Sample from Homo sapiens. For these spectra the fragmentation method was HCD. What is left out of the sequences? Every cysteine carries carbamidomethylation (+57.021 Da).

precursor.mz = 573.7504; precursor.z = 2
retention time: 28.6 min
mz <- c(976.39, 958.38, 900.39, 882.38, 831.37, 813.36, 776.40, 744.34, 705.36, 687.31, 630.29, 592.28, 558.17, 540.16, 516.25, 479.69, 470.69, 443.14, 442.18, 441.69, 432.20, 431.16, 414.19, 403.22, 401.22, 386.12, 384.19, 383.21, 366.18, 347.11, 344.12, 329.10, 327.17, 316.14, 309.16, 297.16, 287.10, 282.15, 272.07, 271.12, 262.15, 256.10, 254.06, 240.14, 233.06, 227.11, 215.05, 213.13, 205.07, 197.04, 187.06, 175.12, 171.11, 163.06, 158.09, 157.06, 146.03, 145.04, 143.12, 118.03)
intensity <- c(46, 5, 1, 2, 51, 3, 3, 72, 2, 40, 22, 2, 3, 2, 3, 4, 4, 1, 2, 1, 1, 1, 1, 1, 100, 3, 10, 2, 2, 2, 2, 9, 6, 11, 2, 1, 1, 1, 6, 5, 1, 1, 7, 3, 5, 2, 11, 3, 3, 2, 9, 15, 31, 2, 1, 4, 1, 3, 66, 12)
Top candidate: (ac)-ICSGGGGDPER
Posterior probability: 99%
Other candidates: none in contention
Modified residues: acetylation on the N-terminus
Calculated mass: 1145.4771 Da
Error: +7.9 ppm
Source protein: Tumor necrosis factor receptor superfamily member 10B (TNFRSF10B, O14763)
Location: 247-257
Protein's organism: Homo sapiens
Neutral mass: 1145.486 Da
Stretches of unproven order: I1-C2, P9-E10
Ion assignments:
m/z 175.12: y1
m/z 401.22: y3
m/z 516.25: y4
m/z 630.29: y6
m/z 687.31: y7
m/z 744.34: y8
m/z 831.37: y9
m/z 316.14: b2
m/z 158.09: y1-NH3
m/z 383.21: y3-H2O
m/z 384.19: y3-NH3
m/z 813.36: y9-H2O
m/z 442.18: b4-H2O
m/z 227.11: internal-PE
m/z 287.10: internal-GGGD